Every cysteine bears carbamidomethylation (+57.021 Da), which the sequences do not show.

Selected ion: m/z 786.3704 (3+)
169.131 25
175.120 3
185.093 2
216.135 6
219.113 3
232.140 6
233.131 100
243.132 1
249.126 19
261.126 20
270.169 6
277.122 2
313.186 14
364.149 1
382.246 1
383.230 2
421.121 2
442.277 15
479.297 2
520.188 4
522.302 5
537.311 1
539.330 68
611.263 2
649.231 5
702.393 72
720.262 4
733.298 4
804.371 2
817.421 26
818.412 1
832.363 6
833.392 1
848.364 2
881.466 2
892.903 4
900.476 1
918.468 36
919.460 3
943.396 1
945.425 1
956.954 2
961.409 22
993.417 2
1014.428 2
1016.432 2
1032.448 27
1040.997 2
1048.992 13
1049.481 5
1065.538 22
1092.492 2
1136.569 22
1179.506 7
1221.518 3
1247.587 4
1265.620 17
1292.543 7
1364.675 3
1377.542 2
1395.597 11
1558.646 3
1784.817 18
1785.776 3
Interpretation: M(ox)IPSKPM(diox)CVEAFTDYPPLGR (0.85)
Matched intensity: 75%
Order taken from the database: M1-I2, P3-S4, P6-M7, P17-L18
Ion assignments: y1 = 175.120; internal PS = 185.093; internal SK = 216.135; internal AF = 219.113; y2 = 232.140; a2 = 233.131; b2 = 261.126; y5++ = 270.169; internal PSK = 313.186; internal FTD = 364.149; internal PM(diox)C = 421.121; y4 = 442.277; internal PM(diox)CV = 520.188; y5-NH3 = 522.302; y5 = 539.330; b10++ = 611.263; internal PM(diox)CVE = 649.231; y6 = 702.393; internal PSKPM(diox)C = 733.298; y7 = 817.421; b7 = 833.392; y15++ = 892.903; y8 = 918.468; y16++ = 956.954; b8 = 993.417; y18++ = 1048.992; y9 = 1065.538; b9 = 1092.492; y10 = 1136.569; b10 = 1221.518; y11 = 1265.620; y12 = 1364.675; y15 = 1784.817

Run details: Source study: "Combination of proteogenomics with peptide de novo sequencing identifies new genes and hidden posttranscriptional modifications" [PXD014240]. Sample origin: Sordaria macrospora. Recorded for this sample: strain: R19027 (wild type); genotype: wild type; genome: PRJNA391581; material: mycelium; time: 7 days; medium: BMM liquid medium; method: trypsin digestion, pH 8. The digesting enzyme was trypsin.